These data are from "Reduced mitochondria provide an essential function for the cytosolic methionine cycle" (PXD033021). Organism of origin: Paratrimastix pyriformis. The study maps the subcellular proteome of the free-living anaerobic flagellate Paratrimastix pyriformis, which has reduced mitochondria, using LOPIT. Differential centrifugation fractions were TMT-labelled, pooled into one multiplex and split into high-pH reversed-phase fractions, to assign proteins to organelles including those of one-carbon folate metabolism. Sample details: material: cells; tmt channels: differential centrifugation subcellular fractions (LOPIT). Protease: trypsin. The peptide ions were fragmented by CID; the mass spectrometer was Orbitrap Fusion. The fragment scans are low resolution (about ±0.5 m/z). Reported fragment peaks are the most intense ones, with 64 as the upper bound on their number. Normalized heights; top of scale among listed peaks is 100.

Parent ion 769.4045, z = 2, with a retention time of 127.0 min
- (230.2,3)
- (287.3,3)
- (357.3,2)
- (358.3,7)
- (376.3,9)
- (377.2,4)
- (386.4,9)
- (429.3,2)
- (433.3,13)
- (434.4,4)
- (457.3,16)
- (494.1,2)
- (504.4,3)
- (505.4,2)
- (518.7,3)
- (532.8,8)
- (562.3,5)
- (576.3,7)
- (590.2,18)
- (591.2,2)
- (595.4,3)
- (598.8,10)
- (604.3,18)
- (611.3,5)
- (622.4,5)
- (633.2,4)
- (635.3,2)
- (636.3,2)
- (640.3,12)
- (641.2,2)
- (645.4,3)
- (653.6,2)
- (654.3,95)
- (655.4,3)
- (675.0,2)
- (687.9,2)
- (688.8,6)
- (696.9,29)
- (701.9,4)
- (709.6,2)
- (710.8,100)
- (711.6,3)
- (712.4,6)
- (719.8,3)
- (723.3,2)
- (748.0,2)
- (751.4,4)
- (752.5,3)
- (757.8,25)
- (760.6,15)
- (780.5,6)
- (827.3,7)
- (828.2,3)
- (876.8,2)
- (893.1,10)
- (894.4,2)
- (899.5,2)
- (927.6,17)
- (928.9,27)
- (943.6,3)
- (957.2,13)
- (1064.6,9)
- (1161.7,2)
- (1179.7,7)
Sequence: (tmt)-FQQFFHDQIV [high, 99%]
Modified residues: a TMT 6/10/11-plex tag on the N-terminus; Formula: C71[13C]4H105N16[15N]O18; Calculated monoisotopic mass: 1536.7928 Da; Intensity explained: 46%; Bonds covered: 6 of 9; Source protein: Ubiquitin-activating enzyme E1 1 (PAPYR_214, A0ABQ8UWM5); Position in protein: 738-747; Measured neutral mass: 1536.794 Da; Order taken from the database: F1-F4
Matched peaks: 457.3 = y4-NH3, 532.8 = b6^2, 611.3 = y5, 654.3 = b8^2, 710.8 = b9^2, 760.6 = parent-H2O^2, 780.5 = b4, 927.6 = b5, 1064.6 = b6, 1179.7 = b7